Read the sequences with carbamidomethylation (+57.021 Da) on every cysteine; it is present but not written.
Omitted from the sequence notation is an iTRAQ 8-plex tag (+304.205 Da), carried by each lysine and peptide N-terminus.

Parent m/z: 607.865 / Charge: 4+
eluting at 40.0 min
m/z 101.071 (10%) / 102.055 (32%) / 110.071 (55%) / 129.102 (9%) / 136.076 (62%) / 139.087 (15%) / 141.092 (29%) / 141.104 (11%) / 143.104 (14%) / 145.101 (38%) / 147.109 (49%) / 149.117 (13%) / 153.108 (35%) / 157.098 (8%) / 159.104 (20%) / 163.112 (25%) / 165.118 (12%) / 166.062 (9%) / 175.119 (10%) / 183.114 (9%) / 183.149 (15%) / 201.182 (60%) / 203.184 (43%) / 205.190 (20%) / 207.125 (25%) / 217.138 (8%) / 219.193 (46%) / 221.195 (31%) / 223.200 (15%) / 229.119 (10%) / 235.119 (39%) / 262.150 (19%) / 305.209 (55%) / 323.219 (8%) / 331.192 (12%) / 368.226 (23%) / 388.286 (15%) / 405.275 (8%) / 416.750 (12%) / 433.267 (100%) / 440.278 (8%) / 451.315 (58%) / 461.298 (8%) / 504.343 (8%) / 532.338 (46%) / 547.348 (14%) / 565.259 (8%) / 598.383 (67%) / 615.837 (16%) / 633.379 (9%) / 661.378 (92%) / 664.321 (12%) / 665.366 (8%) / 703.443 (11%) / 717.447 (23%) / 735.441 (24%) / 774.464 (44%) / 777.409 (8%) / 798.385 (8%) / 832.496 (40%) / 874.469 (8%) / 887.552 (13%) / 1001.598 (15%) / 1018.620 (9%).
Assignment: QVEILNKYPHFK (99%)
Explained intensity: 56%
Source protein: Epoxide hydrolase (EPHX1, A0A452F2Y4)
Protein positions: 106-117
Organism: Capra hircus
Observed mass: 2427.431 Da
Order not fixed by the main ion series: none
Labelled peaks:
101.071	imm Q
102.055	imm E
110.071	imm H
136.076	imm Y
207.125	int PH-CO
229.119	int VE
235.119	int PH
305.209	cleaved tag
368.226	y_3++
405.275	a_1
416.750	y_4++
433.267	b_1
451.315	y_1
504.343	a_2
532.338	b_2
547.348	int NK
598.383	y_2
633.379	a_3
661.378	b_3
717.447	b_7++
735.441	y_3
774.464	b_4
832.496	y_4
887.552	b_5
1001.598	b_6

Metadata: Taxonomy: Capra hircus. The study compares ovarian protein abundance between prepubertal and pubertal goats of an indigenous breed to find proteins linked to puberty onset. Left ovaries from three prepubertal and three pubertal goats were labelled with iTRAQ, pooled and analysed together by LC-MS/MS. Conditions of this sample: strain: Anhui white goat; material: ovary; itraq mix: prepubertal and pubertal ovaries. Digestion of the proteins employed trypsin. The data come from Q Exactive HF.